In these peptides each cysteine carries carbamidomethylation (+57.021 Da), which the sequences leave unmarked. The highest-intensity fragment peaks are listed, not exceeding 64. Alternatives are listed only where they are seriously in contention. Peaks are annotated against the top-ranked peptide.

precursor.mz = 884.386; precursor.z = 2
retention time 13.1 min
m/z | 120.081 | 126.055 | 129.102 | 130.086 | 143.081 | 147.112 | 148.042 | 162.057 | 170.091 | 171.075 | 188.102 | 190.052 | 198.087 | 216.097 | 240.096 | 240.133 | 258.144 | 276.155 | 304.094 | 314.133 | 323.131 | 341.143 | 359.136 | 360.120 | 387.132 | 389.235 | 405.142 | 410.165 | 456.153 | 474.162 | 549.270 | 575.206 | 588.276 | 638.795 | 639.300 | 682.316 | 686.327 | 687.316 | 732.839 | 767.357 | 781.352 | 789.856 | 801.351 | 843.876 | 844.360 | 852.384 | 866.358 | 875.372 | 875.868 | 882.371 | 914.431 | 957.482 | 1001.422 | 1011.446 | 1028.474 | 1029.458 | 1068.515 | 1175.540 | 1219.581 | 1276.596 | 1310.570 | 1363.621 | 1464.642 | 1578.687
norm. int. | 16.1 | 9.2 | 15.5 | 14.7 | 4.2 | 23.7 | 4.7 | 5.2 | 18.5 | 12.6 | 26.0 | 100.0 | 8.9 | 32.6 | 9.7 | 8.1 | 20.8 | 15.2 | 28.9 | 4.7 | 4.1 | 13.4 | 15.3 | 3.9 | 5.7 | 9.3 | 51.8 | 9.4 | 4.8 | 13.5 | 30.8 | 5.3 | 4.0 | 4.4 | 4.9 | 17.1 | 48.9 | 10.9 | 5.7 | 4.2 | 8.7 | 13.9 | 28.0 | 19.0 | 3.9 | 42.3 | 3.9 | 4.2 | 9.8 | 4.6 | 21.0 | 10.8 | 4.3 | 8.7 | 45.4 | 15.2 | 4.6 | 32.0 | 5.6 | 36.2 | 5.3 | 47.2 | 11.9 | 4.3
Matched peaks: y1 at 147.112 | y2 at 276.155 | y3 at 389.235 | y4 at 549.270 | y5 at 686.327 | y6 at 801.351 | y7 at 914.431 | y8 at 1028.474 | y9 at 1175.540 | y9++ at 588.276 | y10 at 1276.596 | y10++ at 638.795 | y11 at 1363.621 | y11++ at 682.316 | y12++ at 732.839 | y13++ at 789.856 | b1 at 190.052 | b2 at 304.094 | b3 at 405.142 | y1-H2O at 129.102 | y1-NH3 at 130.086 | y2-H2O at 258.144 | y8-NH3 at 1011.446 | y13-NH3++ at 781.352 | b2-CH4SO at 240.096 | b3-CH4SO at 341.143 | b3-H2O at 387.132 | b4-H2O at 474.162 | b5-H2O at 575.206 | a1 at 162.057 | precursor-CH4SO++ at 852.384 | precursor-H2O++ at 875.372 | precursor-NH3++ at 875.868 | internal NT-CO at 188.102 | internal NT-H2O at 198.087 | internal NT at 216.097 | Imm-F at 120.081 | y10++ M+1 at 639.300
Hits:
1. (+42.01)-M(+15.99)NTSTFNLDHCIEK (99%)
Theoretical neutral mass: 1766.7604 Da
Explained intensity: 80%
Backbone bonds with an ion: 13 of 13
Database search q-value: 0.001
Organism: Dictyostelium discoideum
Order taken from the database: none

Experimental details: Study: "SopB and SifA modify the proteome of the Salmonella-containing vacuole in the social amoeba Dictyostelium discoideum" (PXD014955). Organisms in this study: Dictyostelium discoideum and Salmonella enterica subsp. enterica serovar Typhimurium str. 14028S. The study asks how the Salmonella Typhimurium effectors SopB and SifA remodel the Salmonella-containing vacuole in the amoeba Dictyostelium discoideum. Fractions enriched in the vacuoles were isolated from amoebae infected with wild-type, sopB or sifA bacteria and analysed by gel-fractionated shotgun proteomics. Vacuole-enriched fractions run on NuPAGE 4-12% gel, each lane cut into 10 slices, reduced, alkylated, in-gel trypsin digestion, C18 desalting; nano-LC (EASY-nLC 1000, 15 cm C18, 30 min gradient) on Q Exactive Plus, DDA top-10 HCD. The sample: fraction: gel slice 7. Proteins were proteolysed with trypsin. Peptide fragmentation: HCD.